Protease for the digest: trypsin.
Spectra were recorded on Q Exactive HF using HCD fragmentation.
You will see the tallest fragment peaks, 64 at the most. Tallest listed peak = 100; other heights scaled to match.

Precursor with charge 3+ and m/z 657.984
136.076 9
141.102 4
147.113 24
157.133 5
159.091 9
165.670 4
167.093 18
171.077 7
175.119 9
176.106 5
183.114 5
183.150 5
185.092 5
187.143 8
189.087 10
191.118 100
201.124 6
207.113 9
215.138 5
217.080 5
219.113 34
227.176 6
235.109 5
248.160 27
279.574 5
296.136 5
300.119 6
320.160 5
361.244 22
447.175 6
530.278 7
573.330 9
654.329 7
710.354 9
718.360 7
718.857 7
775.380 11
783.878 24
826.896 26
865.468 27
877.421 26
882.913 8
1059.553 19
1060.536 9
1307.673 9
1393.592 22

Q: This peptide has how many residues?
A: It contains 16 residues.

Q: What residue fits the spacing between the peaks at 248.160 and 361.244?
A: The gap is 113.084, which matches leucine or isoleucine (L/I), residue mass 113.084.

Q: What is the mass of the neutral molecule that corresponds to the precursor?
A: The value is 1970.930 Da, the product of (m/z − 1.00728) and 3.

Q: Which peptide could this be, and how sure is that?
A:
#1 AFTSEEFTH[+57.0215]FLEDLTK: fairly confident, 90%

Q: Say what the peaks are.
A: 147.113: y1 | 171.077: internal TS-H2O | 187.143: internal LT-CO | 189.087: internal TS | 191.118: a2 | 215.138: internal LT | 217.080: internal SE | 219.113: b2 | 248.160: y2 | 296.136: internal TH[+57.0215] | 320.160: b3 | 361.244: y3 | 447.175: internal TSEE | 530.278: y8^2+ | 654.329: y10^2+ | 710.354: y11-NH3^2+ | 718.857: y11^2+ | 826.896: y13^2+ | 865.468: y7 | 877.421: y14^2+ | 1059.553: y8 | 1307.673: y10